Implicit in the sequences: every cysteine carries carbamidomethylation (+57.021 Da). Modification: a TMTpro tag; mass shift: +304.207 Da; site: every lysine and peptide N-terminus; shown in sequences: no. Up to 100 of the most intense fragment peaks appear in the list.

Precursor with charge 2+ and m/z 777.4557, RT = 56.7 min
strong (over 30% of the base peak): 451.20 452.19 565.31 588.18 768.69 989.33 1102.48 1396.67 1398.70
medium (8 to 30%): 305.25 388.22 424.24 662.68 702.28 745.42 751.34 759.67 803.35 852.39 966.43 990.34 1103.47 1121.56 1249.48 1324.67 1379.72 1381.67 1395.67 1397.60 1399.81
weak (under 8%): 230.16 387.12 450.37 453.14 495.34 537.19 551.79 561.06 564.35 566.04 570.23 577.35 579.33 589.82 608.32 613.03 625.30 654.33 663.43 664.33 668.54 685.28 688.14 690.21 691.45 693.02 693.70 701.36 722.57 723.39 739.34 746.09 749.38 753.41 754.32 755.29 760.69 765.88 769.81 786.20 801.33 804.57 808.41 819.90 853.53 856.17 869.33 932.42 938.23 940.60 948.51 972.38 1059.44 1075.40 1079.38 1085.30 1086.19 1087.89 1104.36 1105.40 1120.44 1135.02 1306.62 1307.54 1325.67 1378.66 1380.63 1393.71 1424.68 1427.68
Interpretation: FIWTNHK (very high, 99%)
Error: -2.8 ppm
Share of listed intensity explained: 47%
Bond coverage: 6 of 6
Stretches of unproven order: none
Ions assigned: a1 (424.24), y1 (451.20), b1 (452.19), b1 13C (453.14), a2 (537.19), y6²⁺ (551.79), b2 (565.31), y2-H2O (570.23), y2 (588.18), y3-NH3 (685.28), y3 (702.28), a3 (723.39), b3 (751.34), prec-H2O²⁺ (768.69), y4 (803.35), b4 (852.39), b4 13C (853.53), b5-H2O (948.51), b5 (966.43), y5-NH3 (972.38), y5 (989.33), y5 13C (990.34), y6 (1102.48)

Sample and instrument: The sample analysed here came from Homo sapiens. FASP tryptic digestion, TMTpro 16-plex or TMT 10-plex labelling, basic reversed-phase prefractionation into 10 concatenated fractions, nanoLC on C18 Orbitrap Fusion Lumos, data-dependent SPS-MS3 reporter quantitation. Proteins were cut into peptides with trypsin. Acquisition: CID on Orbitrap Fusion Lumos. Fragments were measured at unit resolution, so match them within 0.5 m/z.